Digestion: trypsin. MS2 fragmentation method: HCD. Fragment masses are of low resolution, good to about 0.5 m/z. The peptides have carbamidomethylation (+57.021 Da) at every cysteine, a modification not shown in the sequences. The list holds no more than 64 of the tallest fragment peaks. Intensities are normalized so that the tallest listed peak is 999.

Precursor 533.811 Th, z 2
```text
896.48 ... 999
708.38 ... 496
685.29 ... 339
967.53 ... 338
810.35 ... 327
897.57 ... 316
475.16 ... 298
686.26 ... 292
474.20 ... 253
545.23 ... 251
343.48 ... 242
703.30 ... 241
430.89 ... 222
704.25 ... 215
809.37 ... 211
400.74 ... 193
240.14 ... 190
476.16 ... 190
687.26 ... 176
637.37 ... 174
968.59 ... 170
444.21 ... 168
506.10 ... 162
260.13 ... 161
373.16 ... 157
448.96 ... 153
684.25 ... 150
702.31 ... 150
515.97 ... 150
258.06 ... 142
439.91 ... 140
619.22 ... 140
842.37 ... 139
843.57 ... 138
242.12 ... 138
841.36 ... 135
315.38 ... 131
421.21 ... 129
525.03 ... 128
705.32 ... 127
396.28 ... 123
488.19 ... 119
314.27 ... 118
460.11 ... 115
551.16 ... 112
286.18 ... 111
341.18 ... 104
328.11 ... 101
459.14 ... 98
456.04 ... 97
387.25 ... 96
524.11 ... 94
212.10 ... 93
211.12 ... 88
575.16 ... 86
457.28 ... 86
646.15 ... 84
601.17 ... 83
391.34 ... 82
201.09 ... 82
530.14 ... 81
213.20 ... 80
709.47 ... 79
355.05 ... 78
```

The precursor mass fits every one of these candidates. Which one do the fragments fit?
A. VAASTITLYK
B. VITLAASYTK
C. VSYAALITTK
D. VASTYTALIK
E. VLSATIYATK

The answer is VASTYTALIK, option D.

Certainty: almost certain
Assignments:
896.48 → y8
708.38 → y6
967.53 → y9
897.57 → y8 isotope
545.23 → y5
809.37 → y7
240.14 → b3-H2O
968.59 → y9 isotope
444.21 → y4
260.13 → y2
373.16 → y3
258.06 → b3
242.12 → y2-H2O
341.18 → b4-H2O
709.47 → y6 isotope